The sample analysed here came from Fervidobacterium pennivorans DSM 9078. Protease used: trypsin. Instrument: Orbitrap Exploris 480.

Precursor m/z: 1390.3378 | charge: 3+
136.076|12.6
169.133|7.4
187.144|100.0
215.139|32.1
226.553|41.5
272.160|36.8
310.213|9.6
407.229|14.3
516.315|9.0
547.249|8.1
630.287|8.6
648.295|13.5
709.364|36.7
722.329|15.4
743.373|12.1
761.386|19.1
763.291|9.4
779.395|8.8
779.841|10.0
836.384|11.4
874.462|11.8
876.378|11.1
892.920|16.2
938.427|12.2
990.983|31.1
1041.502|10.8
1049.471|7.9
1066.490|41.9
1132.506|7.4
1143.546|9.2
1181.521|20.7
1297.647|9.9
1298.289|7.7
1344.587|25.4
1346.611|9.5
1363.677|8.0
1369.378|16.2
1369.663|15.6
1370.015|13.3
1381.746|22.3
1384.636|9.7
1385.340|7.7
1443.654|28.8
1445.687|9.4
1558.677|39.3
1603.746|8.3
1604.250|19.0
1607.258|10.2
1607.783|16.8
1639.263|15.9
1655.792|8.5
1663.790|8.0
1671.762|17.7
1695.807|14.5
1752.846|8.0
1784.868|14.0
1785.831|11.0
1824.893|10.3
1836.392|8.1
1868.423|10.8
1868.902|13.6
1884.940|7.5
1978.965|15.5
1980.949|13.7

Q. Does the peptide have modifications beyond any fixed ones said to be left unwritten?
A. Yes, the peptide carries oxidation on M20.

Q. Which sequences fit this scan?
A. TIGYSGSILATQSAKEFEGM(+15.99)TPVLIDVYDQNDNRYEK (99%)

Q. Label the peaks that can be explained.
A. imm. Y 136.076 | a2 187.144 | b2 215.139 | b3 272.160 | internal PVL 310.213 | b7-H2O 648.295 | y5 709.364 | y11++ 722.329 | b8-H2O 761.386 | b8 779.395 | y12++ 779.841 | y13++ 836.384 | b9-H2O 874.462 | y14++ 892.920 | y7 938.427 | y16++ 990.983 | y17++ 1041.502 | y8-NH3 1049.471 | y8 1066.490 | b22++ 1143.546 | y9 1181.521 | b25-NH3++ 1297.647 | y10 1344.587 | b26++ 1363.677 | y11 1443.654 | y24++ 1445.687 | y12 1558.677 | y27++ 1603.746 | y27++ iso1 1604.250 | b30-H2O++ 1607.258 | b30-NH3++ 1607.783 | y28++ 1639.263 | y13 1671.762 | y29++ 1695.807 | y14 1784.868 | y16 1980.949

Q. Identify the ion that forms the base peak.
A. Ion a2 is the peak at m/z 187.144: the first 2 residues (TI), charge 1+, minus CO.

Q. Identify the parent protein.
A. Uncharacterized protein (Ferpe_1343, H9UD27), residues 464 to 500.

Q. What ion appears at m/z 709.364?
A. m/z 709.364 is y5: the last 5 residues (NRYEK), charge 1+.